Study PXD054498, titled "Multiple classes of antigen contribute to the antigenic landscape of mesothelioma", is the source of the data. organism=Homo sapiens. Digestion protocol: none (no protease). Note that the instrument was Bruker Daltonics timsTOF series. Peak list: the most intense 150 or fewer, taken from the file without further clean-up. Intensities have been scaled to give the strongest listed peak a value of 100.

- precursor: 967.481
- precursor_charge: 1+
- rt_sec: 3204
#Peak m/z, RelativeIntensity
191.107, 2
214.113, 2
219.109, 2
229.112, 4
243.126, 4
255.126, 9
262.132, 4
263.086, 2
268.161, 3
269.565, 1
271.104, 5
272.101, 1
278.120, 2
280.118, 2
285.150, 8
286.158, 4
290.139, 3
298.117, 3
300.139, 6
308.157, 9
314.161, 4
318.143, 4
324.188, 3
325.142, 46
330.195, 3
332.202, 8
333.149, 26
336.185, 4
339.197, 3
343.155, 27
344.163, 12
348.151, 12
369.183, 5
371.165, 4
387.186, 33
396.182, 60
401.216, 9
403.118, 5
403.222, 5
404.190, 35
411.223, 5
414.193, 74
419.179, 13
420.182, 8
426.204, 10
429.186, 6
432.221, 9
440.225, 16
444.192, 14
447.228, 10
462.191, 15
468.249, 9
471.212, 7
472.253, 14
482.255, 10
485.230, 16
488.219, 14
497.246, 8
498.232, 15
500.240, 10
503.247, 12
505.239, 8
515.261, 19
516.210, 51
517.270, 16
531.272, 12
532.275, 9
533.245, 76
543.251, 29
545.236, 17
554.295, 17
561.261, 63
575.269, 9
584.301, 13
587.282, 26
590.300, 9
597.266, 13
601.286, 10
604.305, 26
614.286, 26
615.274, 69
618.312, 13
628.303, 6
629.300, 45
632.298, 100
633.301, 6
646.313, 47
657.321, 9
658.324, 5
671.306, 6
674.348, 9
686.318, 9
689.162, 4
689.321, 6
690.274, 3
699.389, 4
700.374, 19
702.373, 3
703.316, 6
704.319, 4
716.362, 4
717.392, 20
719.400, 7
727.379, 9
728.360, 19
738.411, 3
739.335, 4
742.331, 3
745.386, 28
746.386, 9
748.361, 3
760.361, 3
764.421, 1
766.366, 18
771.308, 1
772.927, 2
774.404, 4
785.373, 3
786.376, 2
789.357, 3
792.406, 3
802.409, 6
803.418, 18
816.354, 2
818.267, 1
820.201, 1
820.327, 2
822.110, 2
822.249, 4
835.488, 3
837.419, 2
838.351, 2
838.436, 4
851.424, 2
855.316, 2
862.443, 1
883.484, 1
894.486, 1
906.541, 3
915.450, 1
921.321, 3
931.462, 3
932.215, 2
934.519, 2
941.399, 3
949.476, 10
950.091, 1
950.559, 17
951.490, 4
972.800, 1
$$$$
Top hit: EVNAFALGF (very high, 99%)
Modifications: none | Bond coverage: 8 of 8 | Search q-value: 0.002 | Source protein: Centromere protein T (CENPT, Q96BT3) | Location: 302-310 | Precursor neutral mass: 966.474 Da | Order not shown by the fragments: none
Matched peaks: y3 at 336.19; y5 at 554.30; y8 at 838.44; b2 at 229.11; b3 at 343.16; b4 at 414.19; b5 at 561.26; b6 at 632.30; b7 at 745.39; b8 at 802.41; b4-H2O at 396.18; b5-H2O at 543.25; b6-H2O at 614.29; b6-NH3 at 615.27; b7-H2O at 727.38; b7-NH3 at 728.36; b8-NH3 at 785.37; a6 at 604.31; a7 at 717.39; a8 at 774.40; parent-H2O at 949.48; internal VNA at 285.15; internal NAF at 333.15; internal NAFA at 404.19; internal VNAF at 432.22; b3 isotope at 344.16; b6 isotope at 633.30; b7 isotope at 746.39; b8-NH3 isotope at 786.38